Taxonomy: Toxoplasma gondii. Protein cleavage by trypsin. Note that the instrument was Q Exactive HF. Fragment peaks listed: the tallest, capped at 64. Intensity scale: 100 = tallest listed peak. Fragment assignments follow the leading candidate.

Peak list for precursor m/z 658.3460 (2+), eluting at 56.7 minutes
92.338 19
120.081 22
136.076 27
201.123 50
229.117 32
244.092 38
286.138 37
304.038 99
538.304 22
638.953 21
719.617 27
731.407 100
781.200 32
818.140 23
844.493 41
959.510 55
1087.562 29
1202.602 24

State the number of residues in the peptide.
Length: 12 residues.

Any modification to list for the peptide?
No modification to report.

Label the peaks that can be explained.
ion	m/z
a2	201.123
b2	229.117
int DGA	244.092
b3	286.138
y6	731.407
y7	844.493
y8	959.510
y10	1087.562
y11	1202.602

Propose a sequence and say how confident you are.
LDGADLSQLEVR
Assignment confidence: near certain
Alternative assignments: n/a

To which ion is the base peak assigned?
The signal at m/z 731.407 corresponds to y6, namely the last 6 residues (SQLEVR), charge 1+.

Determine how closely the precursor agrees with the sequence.
Computed m/z 658.3462, giving -0.4 ppm error.